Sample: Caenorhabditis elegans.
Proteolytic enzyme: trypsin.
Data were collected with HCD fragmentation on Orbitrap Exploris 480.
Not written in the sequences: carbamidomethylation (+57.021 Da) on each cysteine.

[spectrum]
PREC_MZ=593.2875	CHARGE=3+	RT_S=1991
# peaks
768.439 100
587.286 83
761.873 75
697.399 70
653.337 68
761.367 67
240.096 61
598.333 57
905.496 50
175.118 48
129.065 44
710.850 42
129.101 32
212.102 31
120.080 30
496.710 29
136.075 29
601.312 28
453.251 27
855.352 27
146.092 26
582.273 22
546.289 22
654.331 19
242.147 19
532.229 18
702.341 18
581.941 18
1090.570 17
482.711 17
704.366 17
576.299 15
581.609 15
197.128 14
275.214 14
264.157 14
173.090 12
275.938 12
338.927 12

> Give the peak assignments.
175.118 → y1
598.333 → y4
697.399 → y5
768.439 → y6
905.496 → y7
453.251 → y7++
1090.570 → y9
653.337 → y11++
710.850 → y12++
761.367 → y13++
601.312 → y10-NH3++
702.341 → y12-NH3++
240.096 → b2-NH3
855.352 → b8-H2O
496.710 → b9-H2O++
532.229 → b10-H2O++
587.286 → prec-H2O+++
120.080 → imm. F
136.075 → imm. Y
761.873 → y13++ iso1

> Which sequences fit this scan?
QQTDSQNAHAVFYLR
Confidence in the match: 90%
Alternatives: nothing close

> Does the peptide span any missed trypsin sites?
It has none.